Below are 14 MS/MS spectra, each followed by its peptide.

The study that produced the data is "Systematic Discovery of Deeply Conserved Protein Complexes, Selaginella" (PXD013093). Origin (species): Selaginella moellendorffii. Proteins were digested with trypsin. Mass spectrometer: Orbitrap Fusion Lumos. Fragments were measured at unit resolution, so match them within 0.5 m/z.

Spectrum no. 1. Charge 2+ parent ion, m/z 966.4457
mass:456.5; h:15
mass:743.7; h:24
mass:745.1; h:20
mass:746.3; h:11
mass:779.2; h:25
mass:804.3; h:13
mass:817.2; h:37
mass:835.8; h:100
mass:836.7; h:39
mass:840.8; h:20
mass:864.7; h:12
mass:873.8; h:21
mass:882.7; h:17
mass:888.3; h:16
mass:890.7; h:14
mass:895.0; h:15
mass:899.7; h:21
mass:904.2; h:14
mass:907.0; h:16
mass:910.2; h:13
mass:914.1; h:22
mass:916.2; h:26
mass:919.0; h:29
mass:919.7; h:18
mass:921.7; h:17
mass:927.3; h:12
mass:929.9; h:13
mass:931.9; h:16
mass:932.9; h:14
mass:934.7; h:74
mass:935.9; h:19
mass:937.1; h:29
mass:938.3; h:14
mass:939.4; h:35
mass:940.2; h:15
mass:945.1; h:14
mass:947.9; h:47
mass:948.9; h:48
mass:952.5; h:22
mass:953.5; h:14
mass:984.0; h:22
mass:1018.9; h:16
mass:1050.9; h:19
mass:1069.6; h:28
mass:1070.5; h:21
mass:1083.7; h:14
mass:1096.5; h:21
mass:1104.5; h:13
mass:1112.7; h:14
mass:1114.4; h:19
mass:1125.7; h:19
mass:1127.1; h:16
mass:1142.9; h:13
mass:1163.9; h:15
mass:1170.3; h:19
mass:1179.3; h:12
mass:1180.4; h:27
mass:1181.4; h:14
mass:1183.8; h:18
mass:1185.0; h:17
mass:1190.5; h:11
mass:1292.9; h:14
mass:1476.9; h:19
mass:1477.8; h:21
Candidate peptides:
1. EAFEEYINSM[+15.9949]VM[+15.9949]PALR (0.90)
Annotated peaks:
- y4, 456.5

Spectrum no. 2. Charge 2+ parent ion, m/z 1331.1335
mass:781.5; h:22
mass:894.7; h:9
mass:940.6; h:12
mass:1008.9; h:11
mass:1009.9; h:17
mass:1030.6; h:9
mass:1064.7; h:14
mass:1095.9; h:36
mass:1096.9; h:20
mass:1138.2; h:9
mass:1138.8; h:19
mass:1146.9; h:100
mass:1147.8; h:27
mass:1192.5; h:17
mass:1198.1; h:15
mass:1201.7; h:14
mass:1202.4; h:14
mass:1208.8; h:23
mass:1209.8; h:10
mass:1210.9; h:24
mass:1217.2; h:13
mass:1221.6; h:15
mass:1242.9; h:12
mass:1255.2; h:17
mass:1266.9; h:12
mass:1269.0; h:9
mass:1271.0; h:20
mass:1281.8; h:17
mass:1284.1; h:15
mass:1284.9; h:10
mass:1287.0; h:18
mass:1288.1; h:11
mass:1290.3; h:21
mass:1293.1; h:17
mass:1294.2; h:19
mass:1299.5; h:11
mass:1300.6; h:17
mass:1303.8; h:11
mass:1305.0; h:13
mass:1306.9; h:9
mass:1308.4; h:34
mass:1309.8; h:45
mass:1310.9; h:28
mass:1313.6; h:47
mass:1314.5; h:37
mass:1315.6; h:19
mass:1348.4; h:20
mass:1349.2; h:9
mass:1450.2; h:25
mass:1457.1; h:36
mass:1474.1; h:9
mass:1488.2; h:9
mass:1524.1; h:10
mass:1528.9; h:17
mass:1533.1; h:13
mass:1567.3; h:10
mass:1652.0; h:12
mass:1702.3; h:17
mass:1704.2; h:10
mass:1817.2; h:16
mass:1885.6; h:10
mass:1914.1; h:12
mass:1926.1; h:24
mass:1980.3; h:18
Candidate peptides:
1. QLQPSEYNSGTFTLSNLGMFGVDR (0.90)
Annotated peaks:
- y7, 781.5
- y8 +L, 894.7
- y9 +N, 1008.9
- y10 +S, 1095.9
- y11 +L, 1208.8
- y12 +T, 1309.8
- y13 +F, 1457.1
- y16 +SGT, 1702.3
- y21 2+, 1146.9
- y22 2+ +Q, 1210.9
- b9-NH3, 1030.6
- y10 isotope, 1096.9
- y11 isotope, 1209.8
- y12 isotope, 1310.9

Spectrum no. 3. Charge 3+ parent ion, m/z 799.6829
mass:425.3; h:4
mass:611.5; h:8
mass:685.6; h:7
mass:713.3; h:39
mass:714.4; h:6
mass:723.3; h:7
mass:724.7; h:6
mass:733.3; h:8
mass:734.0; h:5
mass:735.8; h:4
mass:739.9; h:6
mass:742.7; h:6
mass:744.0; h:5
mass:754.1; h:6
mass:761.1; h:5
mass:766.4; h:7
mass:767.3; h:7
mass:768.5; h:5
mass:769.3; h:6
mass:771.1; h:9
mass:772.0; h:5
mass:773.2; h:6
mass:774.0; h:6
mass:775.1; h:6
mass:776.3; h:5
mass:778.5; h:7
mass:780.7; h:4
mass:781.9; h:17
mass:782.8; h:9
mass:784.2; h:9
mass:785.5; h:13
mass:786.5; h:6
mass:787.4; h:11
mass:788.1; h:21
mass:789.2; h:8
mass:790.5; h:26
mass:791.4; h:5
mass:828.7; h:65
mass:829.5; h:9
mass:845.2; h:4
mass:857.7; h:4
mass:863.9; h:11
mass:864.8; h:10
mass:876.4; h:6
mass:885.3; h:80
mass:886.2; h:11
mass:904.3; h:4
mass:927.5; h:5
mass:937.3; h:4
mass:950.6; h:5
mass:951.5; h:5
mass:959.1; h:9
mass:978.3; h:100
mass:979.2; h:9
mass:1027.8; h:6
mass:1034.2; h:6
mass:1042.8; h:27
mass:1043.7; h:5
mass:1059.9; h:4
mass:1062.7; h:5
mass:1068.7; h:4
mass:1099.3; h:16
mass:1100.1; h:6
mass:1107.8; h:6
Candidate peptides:
1. EALEWLDDNNTAEKEDFDDK (0.99)
Annotated peaks:
- y12 2+, 713.3
- y13 2+ +D, 771.1
- y14 2+ +D, 828.7
- y15 2+ +L, 885.3
- y16 2+ +W, 978.3
- y17 2+ +E, 1042.8
- y18 2+ +L, 1099.3
- y18 3+, 733.3

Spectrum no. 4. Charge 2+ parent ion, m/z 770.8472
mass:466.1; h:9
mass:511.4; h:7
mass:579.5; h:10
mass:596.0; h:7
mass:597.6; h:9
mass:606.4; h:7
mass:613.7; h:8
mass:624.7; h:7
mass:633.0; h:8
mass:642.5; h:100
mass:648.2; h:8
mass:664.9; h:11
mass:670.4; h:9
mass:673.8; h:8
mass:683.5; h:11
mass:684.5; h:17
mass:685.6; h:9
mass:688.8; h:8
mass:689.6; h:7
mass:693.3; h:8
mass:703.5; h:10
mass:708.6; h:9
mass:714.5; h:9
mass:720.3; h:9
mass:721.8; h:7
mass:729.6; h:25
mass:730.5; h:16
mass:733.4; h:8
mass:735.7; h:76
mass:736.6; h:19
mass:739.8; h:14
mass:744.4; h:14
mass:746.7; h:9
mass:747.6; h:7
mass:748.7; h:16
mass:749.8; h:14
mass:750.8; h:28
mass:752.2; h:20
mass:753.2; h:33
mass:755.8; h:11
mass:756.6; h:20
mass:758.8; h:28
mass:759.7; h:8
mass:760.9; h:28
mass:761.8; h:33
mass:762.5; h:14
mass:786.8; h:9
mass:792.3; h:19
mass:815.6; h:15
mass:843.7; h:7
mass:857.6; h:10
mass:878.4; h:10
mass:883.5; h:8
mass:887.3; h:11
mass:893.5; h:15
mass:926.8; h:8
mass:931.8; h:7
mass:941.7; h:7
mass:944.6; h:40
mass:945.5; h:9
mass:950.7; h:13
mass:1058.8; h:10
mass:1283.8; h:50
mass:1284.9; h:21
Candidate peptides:
1. EQPEIEMSSEFSK (0.90)
Annotated peaks:
- y6, 684.5
- y7 +M, 815.6
- y8 +E, 944.6
- y11 +PEI, 1283.8
- y11 2+, 642.5
- b7, 857.6
- b6-H2O, 708.6
- b5-H2O or y5-H2O, 579.5
- prec-H2O 2+, 761.8
- y6 isotope, 685.6
- y8 isotope, 945.5
- y11 isotope, 1284.9

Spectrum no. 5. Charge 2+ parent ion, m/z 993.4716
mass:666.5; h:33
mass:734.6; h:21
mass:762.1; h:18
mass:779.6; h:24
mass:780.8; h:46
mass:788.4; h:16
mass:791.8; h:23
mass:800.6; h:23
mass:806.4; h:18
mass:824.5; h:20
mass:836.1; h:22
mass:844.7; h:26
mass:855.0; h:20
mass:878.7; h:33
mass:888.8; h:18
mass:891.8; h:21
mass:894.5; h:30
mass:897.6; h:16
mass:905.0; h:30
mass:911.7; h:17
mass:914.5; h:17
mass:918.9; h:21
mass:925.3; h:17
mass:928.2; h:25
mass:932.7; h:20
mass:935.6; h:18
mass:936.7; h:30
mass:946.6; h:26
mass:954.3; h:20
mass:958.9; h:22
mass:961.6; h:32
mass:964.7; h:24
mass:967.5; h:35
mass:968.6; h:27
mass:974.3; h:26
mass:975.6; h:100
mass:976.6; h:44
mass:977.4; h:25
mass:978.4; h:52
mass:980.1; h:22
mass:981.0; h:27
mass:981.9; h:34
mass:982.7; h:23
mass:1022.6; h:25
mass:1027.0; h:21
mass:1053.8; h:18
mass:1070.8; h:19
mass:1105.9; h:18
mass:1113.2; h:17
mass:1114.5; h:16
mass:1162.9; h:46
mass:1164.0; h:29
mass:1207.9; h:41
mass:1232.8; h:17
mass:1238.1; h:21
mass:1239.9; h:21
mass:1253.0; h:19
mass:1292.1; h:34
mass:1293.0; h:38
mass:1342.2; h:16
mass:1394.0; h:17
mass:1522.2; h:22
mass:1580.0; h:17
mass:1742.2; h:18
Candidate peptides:
1. DYGEETEGLNVIQEYVK (0.99)
Annotated peaks:
- y5, 666.5
- y6 +I, 779.6
- y7 +V, 878.7
- y9 +LN, 1105.9
- y10 +G, 1162.9
- y11 +E, 1292.1
- y13 +ET, 1522.2
- b7, 824.5
- b11, 1207.9
- b7-H2O, 806.4
- y10 isotope, 1164.0

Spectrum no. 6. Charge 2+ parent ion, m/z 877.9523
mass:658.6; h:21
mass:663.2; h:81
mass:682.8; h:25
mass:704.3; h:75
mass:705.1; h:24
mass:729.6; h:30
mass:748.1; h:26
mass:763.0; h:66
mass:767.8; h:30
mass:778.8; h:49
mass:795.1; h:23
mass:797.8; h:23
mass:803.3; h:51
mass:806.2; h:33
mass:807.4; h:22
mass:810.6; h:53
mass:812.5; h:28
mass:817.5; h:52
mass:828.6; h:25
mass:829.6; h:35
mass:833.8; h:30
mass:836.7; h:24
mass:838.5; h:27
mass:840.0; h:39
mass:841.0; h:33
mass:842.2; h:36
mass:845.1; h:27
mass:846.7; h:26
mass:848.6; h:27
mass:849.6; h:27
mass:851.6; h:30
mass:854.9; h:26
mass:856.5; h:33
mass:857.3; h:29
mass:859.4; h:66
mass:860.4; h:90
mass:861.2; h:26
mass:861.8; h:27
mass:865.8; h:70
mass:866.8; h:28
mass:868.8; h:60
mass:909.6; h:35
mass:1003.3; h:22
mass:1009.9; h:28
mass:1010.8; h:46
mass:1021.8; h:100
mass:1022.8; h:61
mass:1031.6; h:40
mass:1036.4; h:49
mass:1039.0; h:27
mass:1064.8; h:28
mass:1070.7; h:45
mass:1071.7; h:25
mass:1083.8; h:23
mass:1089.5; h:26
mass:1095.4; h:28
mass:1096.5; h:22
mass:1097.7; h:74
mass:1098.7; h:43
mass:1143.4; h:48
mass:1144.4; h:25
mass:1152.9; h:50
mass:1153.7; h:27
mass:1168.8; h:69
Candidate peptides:
1. IFVGGLASTVTEEEFR (0.90)
Annotated peaks:
- y6, 810.6
- y7 +V, 909.6
- y8 +T, 1010.8
- y9 +S, 1097.7
- y10 +A, 1168.8
- y14 2+, 748.1
- b7, 658.6
- b9 +ST, 846.7
- b9-H2O, 828.6
- y9 isotope, 1098.7

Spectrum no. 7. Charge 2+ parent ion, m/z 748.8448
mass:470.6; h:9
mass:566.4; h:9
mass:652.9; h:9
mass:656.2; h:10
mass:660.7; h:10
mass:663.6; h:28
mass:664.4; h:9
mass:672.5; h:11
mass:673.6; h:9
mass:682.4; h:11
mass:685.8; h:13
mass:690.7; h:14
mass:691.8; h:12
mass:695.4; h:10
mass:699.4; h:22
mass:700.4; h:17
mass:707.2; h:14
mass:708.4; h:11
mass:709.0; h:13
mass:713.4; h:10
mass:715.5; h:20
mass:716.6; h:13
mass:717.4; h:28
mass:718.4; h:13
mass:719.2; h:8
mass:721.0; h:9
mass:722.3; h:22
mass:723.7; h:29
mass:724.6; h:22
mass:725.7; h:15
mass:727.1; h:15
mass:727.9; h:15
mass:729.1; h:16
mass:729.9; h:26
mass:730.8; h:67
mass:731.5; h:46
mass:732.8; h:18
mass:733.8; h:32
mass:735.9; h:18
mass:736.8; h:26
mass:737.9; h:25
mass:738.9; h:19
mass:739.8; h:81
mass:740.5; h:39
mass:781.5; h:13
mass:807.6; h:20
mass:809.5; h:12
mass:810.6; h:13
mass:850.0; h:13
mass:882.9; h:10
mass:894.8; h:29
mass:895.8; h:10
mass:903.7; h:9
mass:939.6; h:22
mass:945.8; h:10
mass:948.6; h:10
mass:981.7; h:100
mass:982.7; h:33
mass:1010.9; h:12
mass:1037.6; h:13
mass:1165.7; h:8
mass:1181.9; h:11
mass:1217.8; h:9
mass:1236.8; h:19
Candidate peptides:
1. GEESISSGSGGSTVSR (0.90)
Annotated peaks:
- y7, 663.6
- y9 +GS, 807.6
- y10 +S, 894.8
- y11 +S, 981.7
- y13 +SI, 1181.9
- b11, 948.6
- b7-H2O, 672.5
- prec-H2O 2+, 739.8
- y7 isotope, 664.4
- y10 isotope, 895.8
- y11 isotope, 982.7

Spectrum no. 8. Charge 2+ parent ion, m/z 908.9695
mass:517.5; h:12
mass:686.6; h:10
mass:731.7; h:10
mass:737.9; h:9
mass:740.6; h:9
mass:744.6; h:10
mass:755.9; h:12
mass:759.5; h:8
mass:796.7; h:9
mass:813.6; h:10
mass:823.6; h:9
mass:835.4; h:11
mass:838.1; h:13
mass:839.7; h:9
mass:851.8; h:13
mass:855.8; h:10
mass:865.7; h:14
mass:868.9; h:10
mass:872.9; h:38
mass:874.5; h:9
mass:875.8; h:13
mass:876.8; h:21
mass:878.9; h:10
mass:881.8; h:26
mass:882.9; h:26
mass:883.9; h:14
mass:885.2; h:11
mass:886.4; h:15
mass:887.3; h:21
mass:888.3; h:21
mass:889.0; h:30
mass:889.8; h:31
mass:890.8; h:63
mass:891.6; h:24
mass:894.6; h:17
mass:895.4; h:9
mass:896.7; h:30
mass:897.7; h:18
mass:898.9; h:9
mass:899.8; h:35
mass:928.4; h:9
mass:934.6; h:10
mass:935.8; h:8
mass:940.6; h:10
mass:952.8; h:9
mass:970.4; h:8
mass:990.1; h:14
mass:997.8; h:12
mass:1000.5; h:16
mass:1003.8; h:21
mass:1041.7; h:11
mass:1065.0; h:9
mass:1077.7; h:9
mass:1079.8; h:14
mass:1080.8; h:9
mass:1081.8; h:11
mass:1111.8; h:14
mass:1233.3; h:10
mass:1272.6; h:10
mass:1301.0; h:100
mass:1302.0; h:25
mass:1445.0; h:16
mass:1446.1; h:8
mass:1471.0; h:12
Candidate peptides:
1. AQFGLPSIVSEESVPEK (0.90)
Annotated peaks:
- y9, 1003.8
- y12 +PSI, 1301.0
- y14 +GL, 1471.0
- b5, 517.5
- b14, 1445.0
- b8-H2O, 796.7
- b9-NH3, 896.7
- b11-H2O, 1111.8
- prec-H2O 2+, 899.8
- b9-NH3 isotope, 897.7
- y12 isotope, 1302.0
- b14 isotope, 1446.1

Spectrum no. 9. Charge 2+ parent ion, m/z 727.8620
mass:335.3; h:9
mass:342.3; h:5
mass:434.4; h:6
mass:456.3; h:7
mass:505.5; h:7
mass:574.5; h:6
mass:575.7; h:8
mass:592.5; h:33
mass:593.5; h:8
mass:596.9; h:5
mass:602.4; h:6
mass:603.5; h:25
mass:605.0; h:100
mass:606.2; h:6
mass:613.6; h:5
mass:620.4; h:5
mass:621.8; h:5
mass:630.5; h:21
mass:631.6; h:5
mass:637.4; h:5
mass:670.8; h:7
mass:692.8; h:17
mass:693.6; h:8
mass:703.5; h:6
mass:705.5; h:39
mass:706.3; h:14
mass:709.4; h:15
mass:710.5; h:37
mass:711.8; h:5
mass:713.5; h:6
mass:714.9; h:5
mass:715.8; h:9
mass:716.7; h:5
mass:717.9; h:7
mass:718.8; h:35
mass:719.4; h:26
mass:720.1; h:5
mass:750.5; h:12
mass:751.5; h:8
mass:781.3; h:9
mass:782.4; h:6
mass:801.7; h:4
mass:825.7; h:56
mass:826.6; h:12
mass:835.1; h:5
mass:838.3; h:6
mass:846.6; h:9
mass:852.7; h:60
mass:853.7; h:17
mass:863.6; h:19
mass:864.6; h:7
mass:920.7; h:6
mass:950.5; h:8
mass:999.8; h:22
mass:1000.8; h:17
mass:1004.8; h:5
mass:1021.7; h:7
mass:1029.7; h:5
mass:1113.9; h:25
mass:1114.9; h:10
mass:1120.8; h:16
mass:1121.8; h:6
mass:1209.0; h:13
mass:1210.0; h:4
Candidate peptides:
1. DPENFFLSAVSTK (0.99)
Annotated peaks:
- y3 +STK, 335.3
- y4 +V, 434.4
- y5 +A, 505.5
- y6 +S, 592.5
- y7 +L, 705.5
- y8 +F, 852.7
- y9 +F, 999.8
- y10 +N, 1113.9
- b3 +DPE, 342.3
- b4 +N, 456.3
- b5 +F, 603.5
- b6 +F, 750.5
- b7 +L, 863.6
- b8 +S, 950.5
- b9 +A, 1021.7
- b10 +V, 1120.8
- y6-H2O, 574.5
- b7-NH3, 846.6
- prec-H2O 2+, 718.8
- y6 isotope, 593.5
- y7 isotope, 706.3
- y8 isotope, 853.7
- b7 isotope, 864.6
- y9 isotope, 1000.8
- y10 isotope, 1114.9
- b10 isotope, 1121.8

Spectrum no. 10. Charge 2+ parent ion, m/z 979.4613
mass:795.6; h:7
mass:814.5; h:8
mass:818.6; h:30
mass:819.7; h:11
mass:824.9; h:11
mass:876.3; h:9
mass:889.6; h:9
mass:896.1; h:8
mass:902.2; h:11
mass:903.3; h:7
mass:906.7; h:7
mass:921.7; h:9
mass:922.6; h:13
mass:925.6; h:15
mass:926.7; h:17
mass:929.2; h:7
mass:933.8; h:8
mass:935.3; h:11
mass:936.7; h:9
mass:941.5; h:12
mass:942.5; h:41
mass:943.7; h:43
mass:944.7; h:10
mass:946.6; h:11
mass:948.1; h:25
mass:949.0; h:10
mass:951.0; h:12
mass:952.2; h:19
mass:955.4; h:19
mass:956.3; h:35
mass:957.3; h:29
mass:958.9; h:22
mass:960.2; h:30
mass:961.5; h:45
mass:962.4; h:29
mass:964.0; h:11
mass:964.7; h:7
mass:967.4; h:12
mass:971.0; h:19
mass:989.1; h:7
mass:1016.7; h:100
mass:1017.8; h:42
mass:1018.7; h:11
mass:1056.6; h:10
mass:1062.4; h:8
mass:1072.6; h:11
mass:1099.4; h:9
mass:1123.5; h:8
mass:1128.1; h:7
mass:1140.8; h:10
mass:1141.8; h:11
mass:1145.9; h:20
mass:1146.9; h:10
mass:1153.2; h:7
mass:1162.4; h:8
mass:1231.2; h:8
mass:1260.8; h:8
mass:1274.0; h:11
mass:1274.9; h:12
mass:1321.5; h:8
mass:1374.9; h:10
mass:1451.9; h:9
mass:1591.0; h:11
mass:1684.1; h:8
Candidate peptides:
1. APAESQTQEPTPQTSETR (0.90)
Annotated peaks:
- y7, 818.6
- y9 +PT, 1016.7
- y10 +E, 1145.9
- y11 +Q, 1274.0
- y12 +T, 1374.9
- b9, 942.5
- b11 +PT, 1140.8
- b9-NH3, 925.6
- y7 isotope, 819.7
- y9 isotope, 1017.8
- y10 isotope, 1146.9

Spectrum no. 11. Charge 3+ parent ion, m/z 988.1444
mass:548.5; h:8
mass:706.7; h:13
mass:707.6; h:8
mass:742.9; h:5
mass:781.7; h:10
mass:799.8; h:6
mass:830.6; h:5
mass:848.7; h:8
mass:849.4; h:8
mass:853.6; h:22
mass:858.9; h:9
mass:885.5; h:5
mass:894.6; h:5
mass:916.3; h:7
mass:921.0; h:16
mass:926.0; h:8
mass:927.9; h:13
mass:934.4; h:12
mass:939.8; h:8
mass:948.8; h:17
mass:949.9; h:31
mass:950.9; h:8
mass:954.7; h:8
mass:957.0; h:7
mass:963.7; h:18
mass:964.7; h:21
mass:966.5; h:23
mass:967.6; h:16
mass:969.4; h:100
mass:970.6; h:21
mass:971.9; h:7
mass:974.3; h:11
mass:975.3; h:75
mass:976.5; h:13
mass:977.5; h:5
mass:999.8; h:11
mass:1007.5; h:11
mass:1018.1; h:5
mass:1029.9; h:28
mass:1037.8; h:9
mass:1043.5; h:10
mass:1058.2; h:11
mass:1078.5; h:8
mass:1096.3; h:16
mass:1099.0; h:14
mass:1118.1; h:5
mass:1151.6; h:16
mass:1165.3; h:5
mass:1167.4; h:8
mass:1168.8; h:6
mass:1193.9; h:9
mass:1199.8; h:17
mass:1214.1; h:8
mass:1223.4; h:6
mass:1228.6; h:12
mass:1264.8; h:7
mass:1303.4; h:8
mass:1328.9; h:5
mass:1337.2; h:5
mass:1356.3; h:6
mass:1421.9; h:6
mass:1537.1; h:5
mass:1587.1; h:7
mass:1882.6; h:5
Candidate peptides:
1. DYVVEELTDESFNGVDIALFSAGGSISK (0.90)
Annotated peaks:
- y6, 548.5
- y8 +SA, 706.7
- y9 +F, 853.6
- y10 +L, 966.5
- y11 +A, 1037.8
- y15, 1421.9
- y18 2+ +SFN, 885.5
- y20 2+ +DE, 1007.5
- y21 2+ +T, 1058.2
- b7, 848.7
- b10 +TDE, 1193.9
- b15 2+, 849.4
- b17 2+ +DI, 963.7
- b7-H2O, 830.6
- b17-H2O 2+, 954.7
- b26-H2O 2+, 1356.3
- y19 2+ or b8, 949.9
- y10 isotope, 967.6

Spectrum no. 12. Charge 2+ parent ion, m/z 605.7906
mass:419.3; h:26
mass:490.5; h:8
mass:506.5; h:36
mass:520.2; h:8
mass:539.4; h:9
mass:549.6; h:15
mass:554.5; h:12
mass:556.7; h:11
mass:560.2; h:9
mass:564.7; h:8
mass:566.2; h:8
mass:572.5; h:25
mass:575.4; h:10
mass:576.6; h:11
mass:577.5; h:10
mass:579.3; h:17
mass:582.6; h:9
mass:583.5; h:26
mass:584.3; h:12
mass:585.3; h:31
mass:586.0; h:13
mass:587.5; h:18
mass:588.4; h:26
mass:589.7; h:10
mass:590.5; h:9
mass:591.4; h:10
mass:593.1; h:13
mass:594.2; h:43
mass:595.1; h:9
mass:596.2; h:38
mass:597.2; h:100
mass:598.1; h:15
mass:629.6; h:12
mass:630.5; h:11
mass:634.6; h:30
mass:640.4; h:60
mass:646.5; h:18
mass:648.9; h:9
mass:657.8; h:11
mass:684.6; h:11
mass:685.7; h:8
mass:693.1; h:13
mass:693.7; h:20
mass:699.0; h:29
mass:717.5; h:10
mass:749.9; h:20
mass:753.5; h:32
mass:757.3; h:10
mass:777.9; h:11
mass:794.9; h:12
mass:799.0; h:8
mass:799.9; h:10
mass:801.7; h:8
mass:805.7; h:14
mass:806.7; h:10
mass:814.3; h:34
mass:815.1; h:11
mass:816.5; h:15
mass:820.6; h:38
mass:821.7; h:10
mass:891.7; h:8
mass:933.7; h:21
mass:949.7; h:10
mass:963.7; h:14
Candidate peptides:
1. FGDAWSEIASK (0.90)
Annotated peaks:
- y6, 634.6
- y7 +W, 820.6
- prec-H2O 2+, 597.2
- y7 isotope, 821.7

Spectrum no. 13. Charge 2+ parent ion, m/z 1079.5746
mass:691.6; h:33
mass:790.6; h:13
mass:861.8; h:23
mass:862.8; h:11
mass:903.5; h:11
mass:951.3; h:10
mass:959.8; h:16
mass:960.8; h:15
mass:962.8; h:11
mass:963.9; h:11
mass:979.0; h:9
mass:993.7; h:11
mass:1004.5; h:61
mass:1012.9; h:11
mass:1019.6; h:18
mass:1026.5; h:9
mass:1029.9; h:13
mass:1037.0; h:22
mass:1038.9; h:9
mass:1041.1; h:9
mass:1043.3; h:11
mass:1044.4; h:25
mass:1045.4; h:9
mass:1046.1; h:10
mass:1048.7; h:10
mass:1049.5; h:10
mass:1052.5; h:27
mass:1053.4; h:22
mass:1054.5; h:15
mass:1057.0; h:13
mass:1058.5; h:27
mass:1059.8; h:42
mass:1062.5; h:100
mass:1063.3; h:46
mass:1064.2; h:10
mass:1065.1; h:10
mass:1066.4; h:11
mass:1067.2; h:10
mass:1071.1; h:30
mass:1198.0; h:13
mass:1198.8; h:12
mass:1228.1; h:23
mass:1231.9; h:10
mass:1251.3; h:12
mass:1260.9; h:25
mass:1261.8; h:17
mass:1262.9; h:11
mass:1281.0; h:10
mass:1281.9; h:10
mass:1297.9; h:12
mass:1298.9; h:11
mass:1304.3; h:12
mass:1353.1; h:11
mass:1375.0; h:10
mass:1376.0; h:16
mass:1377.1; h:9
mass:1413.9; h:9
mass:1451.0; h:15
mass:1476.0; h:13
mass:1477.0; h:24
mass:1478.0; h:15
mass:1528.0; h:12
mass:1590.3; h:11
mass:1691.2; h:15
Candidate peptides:
1. QLLNTLTNGDQVAVSTIGGEK (0.90)
Annotated peaks:
- y7, 691.6
- y8 +V, 790.6
- y9 +A, 861.8
- y13, 1260.9
- y14 +N, 1375.0
- y15 +T, 1476.0
- b12, 1297.9
- b14-NH3, 1451.0
- prec-H2O 2+, 1071.1
- y9 isotope, 862.8
- y13 isotope, 1261.8
- b12 isotope, 1298.9

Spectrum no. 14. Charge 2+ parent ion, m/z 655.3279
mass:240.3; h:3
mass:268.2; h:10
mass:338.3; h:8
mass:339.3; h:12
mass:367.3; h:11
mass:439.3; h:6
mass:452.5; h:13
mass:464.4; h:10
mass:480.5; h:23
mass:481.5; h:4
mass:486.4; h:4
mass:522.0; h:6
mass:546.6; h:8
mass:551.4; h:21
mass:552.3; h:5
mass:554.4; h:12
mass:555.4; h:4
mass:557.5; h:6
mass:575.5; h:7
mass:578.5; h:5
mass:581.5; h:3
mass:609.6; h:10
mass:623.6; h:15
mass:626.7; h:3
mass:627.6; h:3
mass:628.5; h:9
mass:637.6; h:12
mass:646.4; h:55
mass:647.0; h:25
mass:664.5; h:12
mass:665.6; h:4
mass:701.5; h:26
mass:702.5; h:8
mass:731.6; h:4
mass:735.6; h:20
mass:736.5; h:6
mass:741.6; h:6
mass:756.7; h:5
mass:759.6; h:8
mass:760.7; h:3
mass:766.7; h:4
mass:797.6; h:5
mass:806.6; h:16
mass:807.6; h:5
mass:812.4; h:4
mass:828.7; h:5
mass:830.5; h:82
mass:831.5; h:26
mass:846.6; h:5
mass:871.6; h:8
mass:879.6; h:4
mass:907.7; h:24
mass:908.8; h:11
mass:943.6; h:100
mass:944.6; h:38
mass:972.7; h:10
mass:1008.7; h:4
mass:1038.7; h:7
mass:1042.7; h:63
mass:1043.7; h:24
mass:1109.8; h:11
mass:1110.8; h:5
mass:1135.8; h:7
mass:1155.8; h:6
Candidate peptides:
1. GPIVLEM[+15.9949]DTYR (0.99)
Annotated peaks:
- y2 +YR, 338.3
- y3 +T, 439.3
- y4 +D, 554.4
- y5 +M[+15.9949], 701.5
- y6 +E, 830.5
- y7 +L, 943.6
- y8 +V, 1042.7
- y8 2+, 522.0
- y9 +I, 1155.8
- y9 2+, 578.5
- b3 +GPI, 268.2
- b4 +V, 367.3
- b5 +L, 480.5
- b6 +E, 609.6
- b7 +M[+15.9949], 756.7
- b8 +D, 871.6
- b9 +T, 972.7
- y6-H2O, 812.4
- a3, 240.3
- a4, 339.3
- a5, 452.5
- prec-H2O 2+, 646.4
- b5 isotope, 481.5
- y4 isotope, 555.4
- y5 isotope, 702.5
- y6 isotope, 831.5
- y7 isotope, 944.6
- y8 isotope, 1043.7